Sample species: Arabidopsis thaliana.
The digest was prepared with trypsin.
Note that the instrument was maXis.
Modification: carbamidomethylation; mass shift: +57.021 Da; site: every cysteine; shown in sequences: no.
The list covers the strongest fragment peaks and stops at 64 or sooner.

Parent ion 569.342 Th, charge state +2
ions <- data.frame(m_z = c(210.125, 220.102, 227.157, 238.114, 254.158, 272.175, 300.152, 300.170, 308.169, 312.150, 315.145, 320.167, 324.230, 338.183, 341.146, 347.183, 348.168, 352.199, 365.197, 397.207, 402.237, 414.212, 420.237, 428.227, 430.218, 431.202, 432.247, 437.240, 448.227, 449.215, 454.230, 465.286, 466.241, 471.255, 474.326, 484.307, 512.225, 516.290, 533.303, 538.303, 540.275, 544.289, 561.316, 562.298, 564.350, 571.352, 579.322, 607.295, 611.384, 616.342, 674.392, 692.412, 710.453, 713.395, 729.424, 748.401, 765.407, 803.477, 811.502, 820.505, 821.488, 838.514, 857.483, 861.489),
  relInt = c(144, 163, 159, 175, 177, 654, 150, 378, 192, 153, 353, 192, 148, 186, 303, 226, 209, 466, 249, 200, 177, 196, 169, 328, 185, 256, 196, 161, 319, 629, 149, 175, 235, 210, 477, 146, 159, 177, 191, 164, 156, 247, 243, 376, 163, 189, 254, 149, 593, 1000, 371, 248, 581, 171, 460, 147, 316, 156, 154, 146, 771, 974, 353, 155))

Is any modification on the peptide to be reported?
No, none.

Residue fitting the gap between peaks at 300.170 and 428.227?
The interval measures 128.057 and matches glutamine (Q), residue mass 128.059.

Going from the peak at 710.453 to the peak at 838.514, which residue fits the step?
Subtraction gives 128.061, which matches the residue mass of glutamine (Q) (128.059).

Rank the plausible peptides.
1) LWQVHTLLK: 99%

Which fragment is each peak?
474.326 y(4), 611.384 y(5), 710.453 y(6), 838.514 y(7), 300.170 b(2), 428.227 b(3), 765.407 b(6), 820.505 y(7)-H2O, 821.488 y(7)-NH3, 272.175 a(2), 338.183 internal-VHT, 352.199 internal-HTL, 414.212 internal-WQV, 466.241 internal-QVHT

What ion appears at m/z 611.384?
At m/z 611.384 the ion is y(5), which denotes the last 5 residues (HTLLK), charge 1+.

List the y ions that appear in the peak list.
y4, y5, y6 and y7.